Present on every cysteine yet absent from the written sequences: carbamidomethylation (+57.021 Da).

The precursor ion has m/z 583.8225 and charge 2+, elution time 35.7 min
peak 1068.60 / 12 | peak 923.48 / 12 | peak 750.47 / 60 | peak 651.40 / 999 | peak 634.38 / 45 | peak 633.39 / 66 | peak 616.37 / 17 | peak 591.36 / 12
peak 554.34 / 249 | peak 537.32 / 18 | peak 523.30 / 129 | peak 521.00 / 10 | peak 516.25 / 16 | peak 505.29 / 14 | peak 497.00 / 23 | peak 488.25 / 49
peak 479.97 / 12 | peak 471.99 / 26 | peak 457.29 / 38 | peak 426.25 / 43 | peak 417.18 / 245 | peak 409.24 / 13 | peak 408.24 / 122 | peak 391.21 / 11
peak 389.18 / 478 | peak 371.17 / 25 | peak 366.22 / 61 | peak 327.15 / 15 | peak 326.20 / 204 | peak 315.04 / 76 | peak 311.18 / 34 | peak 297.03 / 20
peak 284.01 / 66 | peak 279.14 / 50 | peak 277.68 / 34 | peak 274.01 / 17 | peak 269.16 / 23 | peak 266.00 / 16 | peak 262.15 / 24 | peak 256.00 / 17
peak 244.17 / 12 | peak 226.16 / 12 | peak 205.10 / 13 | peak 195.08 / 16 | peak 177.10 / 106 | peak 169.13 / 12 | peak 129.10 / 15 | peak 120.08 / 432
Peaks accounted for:
244.17,y2 +PK
457.29,y4 +GR
554.34,y5 +P
277.68,y5++
651.40,y6 +P
326.20,y6++
750.47,y7 +V
417.18,b4
516.25,b5 +V
923.48,b9
129.10,y1-H2O
226.16,y2-H2O
537.32,y5-NH3
269.16,y5-NH3++
634.38,y6-NH3
195.08,b2-H2O
389.18,a4
488.25,a5
177.10,internal-GF-CO
205.10,internal-GF
311.18,internal-PGR
408.24,internal-PPGR
505.29,internal-PPGRP
120.08,imm(F)
Assignment: (-17.03)-QTGFVPPGRPK
Probability correct: 0.99
Alternatives: nothing close
Modified residues: cyclisation to pyroglutamate on the N-terminus; Elemental formula: C54H83N15O14; Monoisotopic mass: 1165.6244 Da; Error: +5.2 ppm; Explained intensity: 81%; Protein: Exocyst complex component 3 (EXOC3, O60645); Position in protein: 232-242; Organism: Homo sapiens; Neutral mass: 1165.630 Da; Order not shown by the fragments: Q1-F4, G8-R9, P10-K11

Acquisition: The sample material stems from Homo sapiens. The sample was digested using trypsin. Fragmented using HCD.